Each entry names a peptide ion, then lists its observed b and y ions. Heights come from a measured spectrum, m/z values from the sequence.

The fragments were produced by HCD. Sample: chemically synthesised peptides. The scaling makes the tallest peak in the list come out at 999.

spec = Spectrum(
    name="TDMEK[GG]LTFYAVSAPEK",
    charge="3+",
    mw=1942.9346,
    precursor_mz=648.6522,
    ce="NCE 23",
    msms=[(147.1128, 90, "y1"), (217.0819, 240, "b2"), (315.6765, 70, "y6(2+)"), (348.1224, 40, "b3"), (351.1951, 30, "y7(2+)"), (373.2082, 220, "y3"), (432.7267, 210, "y8(2+)"), (444.2453, 210, "y4"), (467.2209, 70, "b7(2+)"), (477.1650, 80, "b4"), (506.2609, 100, "y9(2+)"), (531.2773, 669, "y5"), (540.7551, 70, "b8(2+)"), (556.7848, 40, "y10(2+)"), (622.2868, 160, "b9(2+)"), (630.3457, 809, "y6"), (657.8054, 160, "b10(2+)"), (701.3828, 999, "y7"), (707.3396, 60, "b11(2+)"), (719.3029, 70, "b5"), (734.3958, 70, "y12(2+)"), (798.9171, 50, "y13(2+)"), (832.3869, 160, "b6"), (834.9005, 30, "b14(2+)"), (864.4462, 859, "y8"), (933.4346, 200, "b7"), (1011.5146, 220, "y9"), (1080.5031, 300, "b8"), (1112.5623, 80, "y10"), (1243.5664, 50, "b9"), (1314.6035, 80, "b10")]
)

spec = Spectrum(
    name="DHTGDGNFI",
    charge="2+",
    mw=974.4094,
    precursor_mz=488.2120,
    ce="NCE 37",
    msms=[(132.1019, 440, "y1"), (253.0931, 999, "b2"), (279.1703, 140, "y2"), (349.1304, 10, "b7(2+)"), (354.1408, 260, "b3"), (411.1623, 90, "b4"), (526.1892, 240, "b5"), (583.2107, 230, "b6"), (697.2536, 579, "b7"), (844.3220, 30, "b8")]
)

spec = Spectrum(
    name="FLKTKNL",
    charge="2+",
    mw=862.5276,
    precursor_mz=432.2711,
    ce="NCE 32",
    msms=[(132.1019, 90, "y1"), (246.1448, 110, "y2"), (261.1598, 180, "b2"), (302.1949, 100, "y5(2+)"), (358.7369, 130, "y6(2+)"), (366.7238, 150, "b6(2+)"), (374.2398, 160, "y3"), (389.2547, 40, "b3"), (475.2875, 280, "y4"), (490.3024, 240, "b4"), (603.3824, 999, "y5"), (716.4665, 250, "y6"), (732.4403, 40, "b6")]
)

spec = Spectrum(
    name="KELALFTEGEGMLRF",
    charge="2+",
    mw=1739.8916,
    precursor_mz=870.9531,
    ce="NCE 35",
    msms=[(166.0863, 71, "y1"), (258.1448, 293, "b2"), (322.1874, 71, "y2"), (371.2289, 333, "b3"), (435.2714, 40, "y3"), (442.2660, 323, "b4"), (555.3501, 222, "b5"), (566.3119, 30, "y4"), (623.3334, 383, "y5"), (702.4185, 101, "b6"), (752.3760, 50, "y6"), (788.4136, 30, "b14(2+)"), (803.4662, 30, "b7"), (809.3975, 565, "y7"), (938.4400, 303, "y8"), (1039.4877, 898, "y9"), (1186.5562, 999, "y10"), (1299.6401, 484, "y11"), (1370.6772, 313, "y12"), (1483.7614, 121, "y13"), (1612.8040, 20, "y14")]
)

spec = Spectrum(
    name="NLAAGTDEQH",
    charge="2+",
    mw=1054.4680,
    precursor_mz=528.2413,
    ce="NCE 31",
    msms=[(156.0768, 210, "y1"), (228.1343, 999, "b2"), (284.1353, 140, "y2"), (299.1714, 519, "b3"), (413.1779, 80, "y3"), (528.2049, 110, "y4"), (629.2526, 100, "y5"), (686.2740, 490, "y6"), (757.3111, 839, "y7"), (828.3483, 969, "y8")]
)

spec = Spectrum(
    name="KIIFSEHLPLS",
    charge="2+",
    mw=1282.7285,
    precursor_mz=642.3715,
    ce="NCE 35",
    msms=[(106.0499, 81, "y1"), (110.0706, 432, "immonium H"), (219.1339, 216, "y2"), (242.1863, 189, "b2"), (316.1867, 999, "y3"), (355.2704, 162, "b3"), (428.2398, 432, "b7(2+)"), (429.2708, 81, "y4"), (484.7818, 162, "b8(2+)"), (502.3388, 81, "b4"), (533.3082, 108, "b9(2+)"), (566.3297, 54, "y5"), (589.8502, 27, "b10(2+)"), (718.4134, 189, "b6"), (782.4043, 27, "y7"), (855.4723, 405, "b7"), (929.4727, 108, "y8"), (968.5564, 432, "b8"), (1042.5568, 108, "y9")]
)

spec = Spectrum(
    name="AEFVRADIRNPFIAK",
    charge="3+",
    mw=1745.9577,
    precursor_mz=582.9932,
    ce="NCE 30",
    msms=[(147.1128, 130, "y1"), (201.0870, 20, "b2"), (218.1499, 130, "y2"), (331.2340, 20, "y3"), (479.7953, 999, "y8(2+)"), (529.7907, 20, "b9(2+)"), (575.3552, 10, "y5"), (586.8122, 120, "b10(2+)"), (708.8727, 190, "b12(2+)"), (765.4148, 240, "b13(2+)"), (773.9463, 20, "y13(2+)"), (789.3890, 490, "b7"), (800.9333, 190, "b14(2+)")]
)

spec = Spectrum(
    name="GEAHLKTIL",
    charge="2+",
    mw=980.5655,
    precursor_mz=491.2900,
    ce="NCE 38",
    msms=[(132.1019, 579, "y1"), (187.0713, 939, "b2"), (245.1860, 320, "y2"), (362.7394, 320, "y6(2+)"), (369.2007, 210, "b7(2+)"), (395.1674, 999, "b4"), (398.2580, 130, "y7(2+)"), (474.3286, 230, "y4"), (508.2514, 969, "b5"), (587.4127, 160, "y5"), (636.3464, 370, "b6"), (724.4716, 100, "y6"), (737.3940, 460, "b7")]
)

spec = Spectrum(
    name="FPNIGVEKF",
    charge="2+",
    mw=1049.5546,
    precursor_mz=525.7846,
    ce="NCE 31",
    msms=[(166.0863, 140, "y1"), (245.1284, 120, "b2"), (294.1812, 160, "y2"), (359.1714, 110, "b3"), (423.2238, 80, "y3"), (443.2451, 40, "b8(2+)"), (452.2504, 999, "y8(2+)"), (472.2554, 80, "b4"), (522.2922, 40, "y4"), (529.2769, 20, "b5"), (579.3137, 280, "y5"), (628.3453, 60, "b6"), (692.3978, 120, "y6"), (757.3879, 90, "b7"), (806.4407, 230, "y7"), (885.4828, 40, "b8"), (903.4935, 170, "y8")]
)

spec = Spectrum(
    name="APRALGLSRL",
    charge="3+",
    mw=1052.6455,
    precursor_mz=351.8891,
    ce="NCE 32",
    msms=[(132.1019, 120, "y1"), (163.1028, 60, "b3(2+)"), (169.0972, 20, "b2"), (198.6213, 30, "b4(2+)"), (244.6632, 20, "y4(2+)"), (255.1634, 20, "b5(2+)"), (288.2030, 50, "y2"), (325.1983, 320, "b3"), (375.2350, 999, "y3"), (396.2354, 230, "b4"), (443.2851, 150, "y8(2+)"), (488.3191, 170, "y4"), (491.8115, 919, "y9(2+)"), (509.3195, 70, "b5"), (545.3406, 829, "y5"), (566.3409, 330, "b6"), (658.4246, 60, "y6"), (729.4617, 140, "y7")]
)

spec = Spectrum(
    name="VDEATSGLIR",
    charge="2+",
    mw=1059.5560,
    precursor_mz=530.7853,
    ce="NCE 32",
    msms=[(175.1190, 230, "y1"), (215.1026, 879, "b2"), (288.2030, 100, "y2"), (323.6978, 30, "y6(2+)"), (344.1452, 300, "b3"), (401.2871, 60, "y3"), (415.1823, 80, "b4"), (458.3085, 330, "y4"), (516.2300, 10, "b5"), (545.3406, 619, "y5"), (646.3882, 999, "y6"), (717.4254, 749, "y7"), (846.4680, 729, "y8"), (961.4949, 579, "y9")]
)

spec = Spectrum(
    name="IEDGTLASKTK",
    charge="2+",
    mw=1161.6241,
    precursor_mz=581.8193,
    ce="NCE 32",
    msms=[(147.1128, 40, "y1"), (243.1339, 559, "b2"), (248.1605, 80, "y2"), (358.1609, 110, "b3"), (376.2554, 70, "y3"), (403.2425, 50, "y8(2+)"), (460.7560, 160, "y9(2+)"), (463.2875, 170, "y4"), (525.2773, 250, "y10(2+)"), (534.3246, 230, "y5"), (647.4086, 190, "y6"), (748.4564, 90, "y7"), (805.4778, 250, "y8"), (920.5048, 999, "y9"), (1016.5259, 40, "b10"), (1049.5474, 370, "y10")]
)